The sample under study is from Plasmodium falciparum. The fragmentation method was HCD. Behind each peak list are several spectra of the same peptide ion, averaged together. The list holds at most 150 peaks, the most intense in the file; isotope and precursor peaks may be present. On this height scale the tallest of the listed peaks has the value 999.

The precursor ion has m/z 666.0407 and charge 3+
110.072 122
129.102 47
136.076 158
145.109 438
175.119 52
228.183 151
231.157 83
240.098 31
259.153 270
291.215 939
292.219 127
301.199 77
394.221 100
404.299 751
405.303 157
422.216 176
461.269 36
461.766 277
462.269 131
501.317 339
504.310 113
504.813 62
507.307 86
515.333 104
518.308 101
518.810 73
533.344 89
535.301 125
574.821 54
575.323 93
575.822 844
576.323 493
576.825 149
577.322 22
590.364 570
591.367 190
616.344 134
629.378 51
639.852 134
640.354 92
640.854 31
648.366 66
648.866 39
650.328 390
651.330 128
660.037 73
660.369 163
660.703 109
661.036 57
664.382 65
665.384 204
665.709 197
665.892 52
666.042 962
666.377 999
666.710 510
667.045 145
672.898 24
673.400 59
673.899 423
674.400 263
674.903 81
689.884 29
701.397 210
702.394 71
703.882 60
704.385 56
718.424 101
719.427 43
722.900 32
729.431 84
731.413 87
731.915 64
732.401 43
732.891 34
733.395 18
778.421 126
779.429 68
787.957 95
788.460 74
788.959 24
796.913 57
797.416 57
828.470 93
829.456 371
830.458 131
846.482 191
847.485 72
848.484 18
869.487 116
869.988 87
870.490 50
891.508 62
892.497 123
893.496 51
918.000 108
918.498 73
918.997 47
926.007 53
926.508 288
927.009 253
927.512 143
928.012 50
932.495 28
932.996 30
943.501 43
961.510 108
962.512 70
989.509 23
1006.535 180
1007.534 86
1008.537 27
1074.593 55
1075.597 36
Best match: (+144.10)-NYIDK(+144.10)LDQQGELK(+144.10)
Assignment confidence: very strong, 99%
Explained intensity: 80%; Backbone bonds with an ion: 12 of 12
Identified fragments:
666.377 precursor+++ isotope
666.042 precursor+++
291.215 y1+
575.822 b7++
404.299 y2+
590.364 y4+
666.710 precursor+++ 2nd isotope
576.323 b7++ isotope
145.109 cleaved tag
673.899 y9++
650.328 b4+
829.456 y6-NH3+
501.317 int IDK(+144.10)
461.766 b5++
259.153 b1+
674.400 y9++ isotope
701.397 y5-NH3+
846.482 y6+
591.367 y4+ isotope
422.216 b2+
660.369 precursor-NH3+++
136.076 Imm-Y
405.303 y2+ isotope
576.825 b7++ 2nd isotope
667.045 precursor+++ 3rd isotope
639.852 b8++
616.344 int DK(+144.10)LD
462.269 b5++ isotope
830.458 y6-NH3+ isotope
651.330 b4+ isotope
292.219 y1+ isotope
535.301 b3+
869.487 y12++
660.703 precursor-NH3+++ isotope
961.510 y7+
515.333 y3-H2O+
718.424 y5+
518.308 b6++
394.221 a2+
787.957 y11++
828.470 y6-H2O+
640.354 b8++ isotope
533.344 y3+
869.988 y12++ isotope
731.413 y10++
507.307 a3+
231.157 a1+
674.903 y9++ 2nd isotope
788.460 y11++ isotope
518.810 b6++ isotope
660.037 precursor-H2O+++
847.485 y6+ isotope
702.394 y5-NH3+ isotope
962.512 y7+ isotope
664.382 int YIDK(+144.10)
731.915 y10++ isotope
703.882 b9++
661.036 precursor-NH3+++ 2nd isotope
796.913 b11++
797.416 b11++ isotope
704.385 b9++ isotope
1074.593 y8+
629.378 int K(+144.10)LDQ
870.490 y12++ 2nd isotope
943.501 y7-H2O+
719.427 y5+ isotope
1075.597 y8+ isotope
722.900 y10-NH3++
640.854 b8++ 2nd isotope
788.959 y11++ 2nd isotope
577.322 b7++ 3rd isotope
848.484 y6+ 2nd isotope